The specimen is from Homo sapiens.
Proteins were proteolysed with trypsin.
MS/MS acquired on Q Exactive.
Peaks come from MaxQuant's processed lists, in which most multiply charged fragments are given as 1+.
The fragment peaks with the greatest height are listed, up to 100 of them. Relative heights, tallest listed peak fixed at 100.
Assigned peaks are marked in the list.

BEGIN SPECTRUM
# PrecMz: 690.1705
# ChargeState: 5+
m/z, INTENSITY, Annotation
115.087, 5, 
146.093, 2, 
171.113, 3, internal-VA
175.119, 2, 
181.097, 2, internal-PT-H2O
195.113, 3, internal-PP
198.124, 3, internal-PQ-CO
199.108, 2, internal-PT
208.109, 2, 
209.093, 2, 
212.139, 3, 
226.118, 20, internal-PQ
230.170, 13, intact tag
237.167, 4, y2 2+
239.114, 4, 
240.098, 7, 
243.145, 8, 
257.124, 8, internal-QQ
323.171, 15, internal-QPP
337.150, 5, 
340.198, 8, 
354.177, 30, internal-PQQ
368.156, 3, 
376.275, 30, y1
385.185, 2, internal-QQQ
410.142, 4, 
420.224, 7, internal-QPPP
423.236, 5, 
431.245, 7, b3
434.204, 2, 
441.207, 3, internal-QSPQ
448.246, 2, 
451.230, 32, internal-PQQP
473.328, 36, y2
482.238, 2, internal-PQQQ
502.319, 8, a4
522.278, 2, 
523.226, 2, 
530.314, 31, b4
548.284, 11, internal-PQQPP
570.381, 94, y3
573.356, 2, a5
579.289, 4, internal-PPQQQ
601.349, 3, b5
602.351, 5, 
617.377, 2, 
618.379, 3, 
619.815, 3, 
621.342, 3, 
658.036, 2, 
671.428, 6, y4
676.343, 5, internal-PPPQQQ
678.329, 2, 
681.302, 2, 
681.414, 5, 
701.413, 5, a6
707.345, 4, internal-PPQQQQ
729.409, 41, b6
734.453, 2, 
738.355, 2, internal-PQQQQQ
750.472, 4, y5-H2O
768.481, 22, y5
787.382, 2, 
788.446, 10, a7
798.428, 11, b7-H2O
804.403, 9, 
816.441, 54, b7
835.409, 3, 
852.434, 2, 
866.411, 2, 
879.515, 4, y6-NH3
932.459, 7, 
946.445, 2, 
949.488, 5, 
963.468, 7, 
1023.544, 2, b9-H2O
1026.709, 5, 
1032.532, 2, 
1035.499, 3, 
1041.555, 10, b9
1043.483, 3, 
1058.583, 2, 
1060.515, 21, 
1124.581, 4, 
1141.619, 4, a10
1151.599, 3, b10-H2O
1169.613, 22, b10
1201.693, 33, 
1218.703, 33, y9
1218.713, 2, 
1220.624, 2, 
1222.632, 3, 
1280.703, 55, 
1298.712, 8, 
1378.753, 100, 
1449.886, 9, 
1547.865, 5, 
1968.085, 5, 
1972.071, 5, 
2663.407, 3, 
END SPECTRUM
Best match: [TMT6plex]-GSGVAQSPQQPPPQQQQQQPPQQPTPPK[TMT6plex] (90%)
Modifications: a TMT 6/10/11-plex tag on the N-terminus and a TMT 6/10/11-plex tag on K28
Formula: C144[13C]8H242N42[15N]2O47
Error: +1.5 ppm
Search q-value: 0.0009
Source protein: Phosphofurin acidic cluster sorting protein 1 (PACS1, Q6VY07)
Organism: Homo sapiens
Residues the ladder does not order: G1-G3, P8-Q9, P11-Q19, P20-Q23